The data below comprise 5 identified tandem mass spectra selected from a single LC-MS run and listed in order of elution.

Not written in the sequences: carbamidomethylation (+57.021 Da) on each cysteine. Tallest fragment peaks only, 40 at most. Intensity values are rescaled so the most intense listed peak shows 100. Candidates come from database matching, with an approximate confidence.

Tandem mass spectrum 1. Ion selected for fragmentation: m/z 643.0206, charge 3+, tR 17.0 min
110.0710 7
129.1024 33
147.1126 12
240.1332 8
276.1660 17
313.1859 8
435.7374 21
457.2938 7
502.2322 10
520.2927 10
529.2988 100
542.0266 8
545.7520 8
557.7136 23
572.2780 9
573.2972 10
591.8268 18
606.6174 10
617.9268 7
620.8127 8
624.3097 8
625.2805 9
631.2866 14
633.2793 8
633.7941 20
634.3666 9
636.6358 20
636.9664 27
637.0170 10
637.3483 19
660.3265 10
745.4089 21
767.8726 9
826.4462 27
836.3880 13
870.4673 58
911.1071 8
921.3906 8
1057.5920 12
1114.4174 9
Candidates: {"GGRAFQKPSKPLSPAETR": 0.90}
Labelled peaks: y2 at 276.17 | y5 at 573.30 | y6 at 660.33 | y8 at 870.47 | y8++ at 435.74 | y11++ at 591.83 | b7 at 745.41 | b10 at 1057.59 | b10++ at 529.30 | b12++ at 634.37 | b16++ at 826.45 | b10-H2O++ at 520.29 | parent-H2O+++ at 637.02 | parent-NH3+++ at 637.35 | int KPS at 313.19

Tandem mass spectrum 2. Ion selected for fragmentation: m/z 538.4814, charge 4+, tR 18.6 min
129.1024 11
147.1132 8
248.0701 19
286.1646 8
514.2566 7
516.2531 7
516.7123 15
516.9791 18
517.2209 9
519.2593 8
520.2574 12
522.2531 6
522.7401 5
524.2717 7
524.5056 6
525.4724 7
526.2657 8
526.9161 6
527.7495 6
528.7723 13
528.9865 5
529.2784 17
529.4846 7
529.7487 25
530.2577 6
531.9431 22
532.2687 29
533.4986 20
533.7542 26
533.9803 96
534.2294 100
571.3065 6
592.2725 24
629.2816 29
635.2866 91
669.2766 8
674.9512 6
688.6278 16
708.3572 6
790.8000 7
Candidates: {"SCECHECGKAFVDHSSLK": 0.90}
Labelled peaks: y1 at 147.11 | y5++ at 286.16 | y15+++ at 592.27 | y16+++ at 635.29 | y17+++ at 688.63 | b2 at 248.07 | b13++ at 790.80 | y1-H2O at 129.10 | parent-H2O++++ at 533.98 | parent-NH3++++ at 534.23

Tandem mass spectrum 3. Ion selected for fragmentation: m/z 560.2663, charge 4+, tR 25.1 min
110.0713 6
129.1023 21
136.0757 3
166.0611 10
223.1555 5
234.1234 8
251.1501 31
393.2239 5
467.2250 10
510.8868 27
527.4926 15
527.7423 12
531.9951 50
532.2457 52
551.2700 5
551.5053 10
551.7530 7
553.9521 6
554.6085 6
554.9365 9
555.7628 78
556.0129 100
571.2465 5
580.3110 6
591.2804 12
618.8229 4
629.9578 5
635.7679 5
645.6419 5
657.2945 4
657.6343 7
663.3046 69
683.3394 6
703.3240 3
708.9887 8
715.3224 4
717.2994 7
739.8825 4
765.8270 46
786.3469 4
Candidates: {"IHTDLKPYECNGCEKAFR": 0.99}
Labelled peaks: y3 at 393.22 | y9++ at 571.25 | y10++ at 635.77 | y11++ at 717.30 | y12++ at 765.83 | y12+++ at 510.89 | y14+++ at 591.28 | y16+++ at 663.30 | y17+++ at 708.99 | y17++++ at 532.00 | b2 at 251.15 | b4 at 467.23 | b5 at 580.31 | a2 at 223.16 | parent-H2O++++ at 555.76 | parent-NH3++++ at 556.01 | imm. H at 110.07 | imm. Y at 136.08 | y17++++ isotope at 532.25

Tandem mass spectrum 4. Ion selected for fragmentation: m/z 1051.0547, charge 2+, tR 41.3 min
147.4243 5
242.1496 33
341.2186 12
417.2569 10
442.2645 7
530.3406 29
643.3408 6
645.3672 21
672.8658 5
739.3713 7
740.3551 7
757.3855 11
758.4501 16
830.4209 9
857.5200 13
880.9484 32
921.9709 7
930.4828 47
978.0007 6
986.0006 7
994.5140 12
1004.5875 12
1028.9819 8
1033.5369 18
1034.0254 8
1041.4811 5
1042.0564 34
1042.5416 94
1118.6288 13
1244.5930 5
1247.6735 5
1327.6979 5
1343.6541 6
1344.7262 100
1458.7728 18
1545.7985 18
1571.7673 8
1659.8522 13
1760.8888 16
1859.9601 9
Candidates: {"LQVTNSNPENFVLDINRK": 0.99}
Labelled peaks: y3 at 417.26 | y4 at 530.34 | y5 at 645.37 | y6 at 758.45 | y7 at 857.52 | y8 at 1004.59 | y9 at 1118.63 | y10 at 1247.67 | y11 at 1344.73 | y11++ at 672.87 | y12 at 1458.77 | y13 at 1545.80 | y14 at 1659.85 | y14++ at 830.42 | y15 at 1760.89 | y15++ at 880.95 | y16 at 1859.96 | y16++ at 930.48 | y17++ at 994.51 | b2 at 242.15 | b3 at 341.22 | b4 at 442.26 | b6 at 643.34 | b7 at 757.39 | b11 at 1244.59 | b12 at 1343.65 | b14 at 1571.77 | b17++ at 978.00 | y11-NH3 at 1327.70 | y16-NH3++ at 921.97 | y17-NH3++ at 986.00 | b7-H2O at 739.37 | b7-NH3 at 740.36 | parent-H2O++ at 1042.06 | parent-NH3++ at 1042.54

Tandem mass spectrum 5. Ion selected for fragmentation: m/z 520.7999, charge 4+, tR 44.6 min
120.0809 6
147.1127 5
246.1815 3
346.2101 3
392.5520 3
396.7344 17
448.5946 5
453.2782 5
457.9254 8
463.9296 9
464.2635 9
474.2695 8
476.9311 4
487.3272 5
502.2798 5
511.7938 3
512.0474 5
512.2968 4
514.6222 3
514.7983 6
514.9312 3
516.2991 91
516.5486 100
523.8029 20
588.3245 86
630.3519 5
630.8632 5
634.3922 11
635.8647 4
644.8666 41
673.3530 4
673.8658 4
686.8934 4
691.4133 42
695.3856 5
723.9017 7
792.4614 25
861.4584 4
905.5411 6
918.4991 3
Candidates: {"PKHQILETVELTGFQIVK": 0.99}
Labelled peaks: y1 at 147.11 | y2 at 246.18 | y4 at 487.33 | y5 at 634.39 | y6 at 691.41 | y6++ at 346.21 | y7 at 792.46 | y7++ at 396.73 | y8 at 905.54 | y8++ at 453.28 | b8++ at 474.27 | b9++ at 523.80 | b10++ at 588.32 | b10+++ at 392.55 | b11++ at 644.87 | b12++ at 695.39 | b12+++ at 463.93 | b13++ at 723.90 | b15++ at 861.46 | y12-NH3++ at 673.87 | b9-H2O++ at 514.80 | b11-H2O++ at 635.86 | parent-H2O++++ at 516.30 | parent-NH3++++ at 516.55 | imm. F at 120.08 | b12+++ isotope at 464.26

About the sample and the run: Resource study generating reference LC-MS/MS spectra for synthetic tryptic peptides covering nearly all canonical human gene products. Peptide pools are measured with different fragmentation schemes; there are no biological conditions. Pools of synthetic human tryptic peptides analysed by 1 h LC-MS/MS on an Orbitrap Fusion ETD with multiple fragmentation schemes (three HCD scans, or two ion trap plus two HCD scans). The sample: run type: standard. Fragment ions were generated by HCD. Sample: chemically synthesised peptides.